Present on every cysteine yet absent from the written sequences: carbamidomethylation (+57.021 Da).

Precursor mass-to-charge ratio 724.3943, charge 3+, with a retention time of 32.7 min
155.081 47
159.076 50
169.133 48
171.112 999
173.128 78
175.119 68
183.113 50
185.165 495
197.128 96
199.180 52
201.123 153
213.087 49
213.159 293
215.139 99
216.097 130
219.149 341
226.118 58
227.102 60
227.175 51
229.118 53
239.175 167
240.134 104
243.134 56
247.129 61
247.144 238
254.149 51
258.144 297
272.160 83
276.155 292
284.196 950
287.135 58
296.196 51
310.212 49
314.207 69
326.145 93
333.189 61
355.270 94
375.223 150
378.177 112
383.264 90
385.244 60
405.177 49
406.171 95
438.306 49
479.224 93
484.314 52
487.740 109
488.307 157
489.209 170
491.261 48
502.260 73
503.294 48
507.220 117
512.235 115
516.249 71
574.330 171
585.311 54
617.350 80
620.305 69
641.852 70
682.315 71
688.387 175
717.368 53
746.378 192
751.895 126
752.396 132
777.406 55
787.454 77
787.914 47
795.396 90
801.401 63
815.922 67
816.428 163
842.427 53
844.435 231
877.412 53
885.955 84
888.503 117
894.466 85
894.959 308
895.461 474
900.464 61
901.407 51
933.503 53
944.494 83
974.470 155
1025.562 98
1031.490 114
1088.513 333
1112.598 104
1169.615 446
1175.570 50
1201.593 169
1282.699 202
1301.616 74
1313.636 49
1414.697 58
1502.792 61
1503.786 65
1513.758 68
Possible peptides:
* AVLVTGGAGYIGSHTVAELVEK (almost certain, 99%)
Molecular formula: C97H159N25O31
Precursor error: -1.1 ppm
Explained intensity: 61%
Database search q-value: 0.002
Protein: UDP-glucose 4-epimerase (Cthe_0186, A3DBU8)
Protein positions: 27-48
Species: Acetivibrio thermocellus
Observed mass: 2170.161 Da
Cleavage: one end was not made by the enzyme
Residues whose order the peaks leave open: A1-V2, G7-A8, G9-Y10, E21-K22
Peaks accounted for: y(2) 276.155, y(3) 375.223, y(4) 488.307, y(5) 617.350, y(6) 688.387, y(7) 787.454, y(8) 888.503, y(9) 1025.562, y(10) 1112.598, y(11) 1169.615, y(11)++ 585.311, y(12) 1282.699, y(12)++ 641.852, y(14) 1502.792, y(14)++ 751.895, y(16)++ 815.922, y(17)++ 844.435, y(18)++ 894.959, y(19)++ 944.494, b(2) 171.112, b(3) 284.196, b(4) 383.264, b(5) 484.314, y(2)-H2O 258.144, y(18)-H2O++ 885.955, a(4) 355.270, int TG 159.076, int VT-CO 173.128, int VT-H2O 183.113, int VL-CO 185.165, int VT 201.123, int VL 213.159, int EL-CO 215.139, int TGG 216.097, int VE 229.118, int EL 243.134, int TVA-H2O 254.149, int TVA 272.160, int TGGA 287.135, int LVT-H2O 296.196, int LVT 314.207, int SHT 326.145, y(14)++ isotope 752.396, y(18)++ isotope 895.461, y(14) isotope 1503.786

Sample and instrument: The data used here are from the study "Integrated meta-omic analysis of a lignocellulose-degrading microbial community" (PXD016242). Conditions of this sample: organism: SEM1b microbial consortium (Ruminiclostridium thermocellum, Coprothermobacter proteolyticus, Methanothermobacter thermautotrophicus and others); material: cells from culture; medium: spruce cellulose medium; time: 13 h. The enzyme used for digestion was trypsin. The fragmentation method was HCD, and the measurements were made on Q Exactive.